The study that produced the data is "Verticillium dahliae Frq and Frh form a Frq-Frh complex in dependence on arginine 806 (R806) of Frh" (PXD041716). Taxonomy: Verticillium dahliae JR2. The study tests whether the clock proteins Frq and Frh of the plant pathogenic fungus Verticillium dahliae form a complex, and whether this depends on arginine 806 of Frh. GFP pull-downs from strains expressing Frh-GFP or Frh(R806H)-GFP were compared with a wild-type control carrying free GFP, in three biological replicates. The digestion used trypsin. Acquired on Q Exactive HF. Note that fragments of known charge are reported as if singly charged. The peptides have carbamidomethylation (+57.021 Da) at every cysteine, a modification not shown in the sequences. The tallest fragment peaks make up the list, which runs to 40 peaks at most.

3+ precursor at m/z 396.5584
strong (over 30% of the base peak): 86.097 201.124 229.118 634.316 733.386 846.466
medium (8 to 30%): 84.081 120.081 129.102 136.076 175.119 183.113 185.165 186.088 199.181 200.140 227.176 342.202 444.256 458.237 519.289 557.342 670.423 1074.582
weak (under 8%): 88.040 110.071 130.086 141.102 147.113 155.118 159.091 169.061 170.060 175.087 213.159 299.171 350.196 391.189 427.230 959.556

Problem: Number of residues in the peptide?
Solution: Number of residues: 10.

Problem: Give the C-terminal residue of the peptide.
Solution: The residue is arginine (R).

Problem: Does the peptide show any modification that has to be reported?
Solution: None.

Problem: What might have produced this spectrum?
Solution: IDLLVDKTDR
Assignment confidence: 0.99

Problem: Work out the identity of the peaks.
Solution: 175.119 is y1, 391.189 is y3, 519.289 is y4, 634.316 is y5, 733.386 is y6, 846.466 is y7, 959.556 is y8, 1074.582 is y9, 229.118 is b2, 342.202 is b3, 201.124 is a2, 185.165 is internal LV-CO, 199.181 is internal LL-CO, 213.159 is internal LV, 227.176 is internal LL, 84.081 is immonium K-NH3, 86.097 is immonium L/I, 88.040 is immonium D

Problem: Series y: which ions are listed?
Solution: y1, y3, y4, y5, y6, y7, y8 and y9.